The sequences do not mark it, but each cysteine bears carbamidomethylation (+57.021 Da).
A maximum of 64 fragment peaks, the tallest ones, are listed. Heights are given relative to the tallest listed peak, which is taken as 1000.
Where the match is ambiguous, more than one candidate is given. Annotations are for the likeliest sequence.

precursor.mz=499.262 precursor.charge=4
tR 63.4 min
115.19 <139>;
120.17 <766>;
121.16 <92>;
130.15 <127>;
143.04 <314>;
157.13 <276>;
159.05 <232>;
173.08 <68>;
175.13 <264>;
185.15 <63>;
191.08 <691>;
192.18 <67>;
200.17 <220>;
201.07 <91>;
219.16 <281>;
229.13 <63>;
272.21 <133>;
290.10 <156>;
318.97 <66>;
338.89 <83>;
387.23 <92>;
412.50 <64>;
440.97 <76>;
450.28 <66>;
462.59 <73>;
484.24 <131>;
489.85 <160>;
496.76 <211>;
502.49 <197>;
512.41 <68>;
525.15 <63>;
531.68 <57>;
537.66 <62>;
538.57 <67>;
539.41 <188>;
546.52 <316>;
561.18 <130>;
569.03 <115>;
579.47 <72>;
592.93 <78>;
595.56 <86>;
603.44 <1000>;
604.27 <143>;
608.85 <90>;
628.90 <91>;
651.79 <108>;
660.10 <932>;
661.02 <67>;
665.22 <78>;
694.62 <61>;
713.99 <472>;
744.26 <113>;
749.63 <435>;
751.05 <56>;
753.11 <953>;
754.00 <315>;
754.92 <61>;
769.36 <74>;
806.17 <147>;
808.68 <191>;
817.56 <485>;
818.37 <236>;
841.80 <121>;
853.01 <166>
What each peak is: 120.17 F immonium, 157.13 y1-H2O, 159.05 W immonium, 175.13 y1, 191.08 a2, 219.16 b2, 272.21 b3-H2O, 290.10 b3, 450.28 y3, 489.85 y7^2, 502.49 y11^3, 546.52 y8^2, 579.47 y4, 603.44 y9^2, 660.10 y10^2, 753.11 y11^2, 817.56 y12^2, 853.01 y13^2
ID: AFAAEWLNIQRDEFKR - 0.99
Molecular formula: C91H136N26O25 | Explained intensity: 55% | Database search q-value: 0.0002 | Protein: Isoleucine--tRNA ligase (ileS, B7L2F7) | Protein positions: 142-157 | Protein's organism: Methylorubrum extorquens | Order not fixed by the main ion series: A1-F2, Q10-D12, F14-K15

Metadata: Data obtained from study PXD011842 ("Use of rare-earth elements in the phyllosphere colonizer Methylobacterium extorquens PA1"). Source organism: Methylorubrum extorquens PA1. Cleavage enzyme: trypsin. How were the spectra acquired? On Orbitrap Fusion, using HCD. Expect fragment mass errors of up to 0.5 m/z.